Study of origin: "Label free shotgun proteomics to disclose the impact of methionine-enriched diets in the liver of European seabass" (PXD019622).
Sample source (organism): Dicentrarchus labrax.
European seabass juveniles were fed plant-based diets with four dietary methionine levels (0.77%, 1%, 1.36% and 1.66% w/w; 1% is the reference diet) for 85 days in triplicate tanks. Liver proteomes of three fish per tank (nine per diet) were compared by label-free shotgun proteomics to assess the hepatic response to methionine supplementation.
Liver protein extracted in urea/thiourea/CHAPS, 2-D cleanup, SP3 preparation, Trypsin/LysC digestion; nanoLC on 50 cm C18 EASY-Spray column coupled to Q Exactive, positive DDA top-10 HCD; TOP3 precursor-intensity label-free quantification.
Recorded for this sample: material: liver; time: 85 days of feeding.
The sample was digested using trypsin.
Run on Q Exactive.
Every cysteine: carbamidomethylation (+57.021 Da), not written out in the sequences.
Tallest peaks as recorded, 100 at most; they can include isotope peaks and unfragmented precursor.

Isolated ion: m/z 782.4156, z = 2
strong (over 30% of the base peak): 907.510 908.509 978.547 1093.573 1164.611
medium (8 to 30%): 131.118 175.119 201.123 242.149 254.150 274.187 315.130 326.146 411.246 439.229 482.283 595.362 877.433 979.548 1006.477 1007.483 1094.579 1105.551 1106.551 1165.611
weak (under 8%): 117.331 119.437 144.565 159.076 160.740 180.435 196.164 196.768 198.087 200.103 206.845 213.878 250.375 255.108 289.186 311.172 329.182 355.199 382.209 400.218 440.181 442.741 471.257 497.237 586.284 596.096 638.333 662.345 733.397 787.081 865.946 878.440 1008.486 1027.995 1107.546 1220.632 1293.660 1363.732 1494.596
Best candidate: ASLQADAPSQLAHVR
Probability correct: 99%
Modified residues: none
Error: +0.1 ppm
Explained intensity: 64%
Cleavages seen: 10 of 14
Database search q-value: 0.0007
From protein: Apolipoprotein A-I (LOC127362115, A0A8P4GDQ8)
Observed mass: 1562.817 Da
Cleavage: one end was not made by the enzyme
Peak assignments: 907.510 y8, 978.547 y9, 1164.611 y11, 908.509 y8 iso1, 1093.573 y10, 254.150 b3-H2O, 1165.611 y11 iso1, 1094.579 y10 iso1, 175.119 y1, 979.548 y9 iso1, 242.149 int. LQ, 482.283 y4, 411.246 y3, 201.123 int. SL, 595.362 y5, 315.130 int. QAD, 274.187 y2, 400.218 b4, 329.182 int. SLQ, 471.257 b5, 200.103 int. QA, 382.209 b4-H2O, 311.172 int. SLQ-H2O, 159.076 b2, 586.284 b6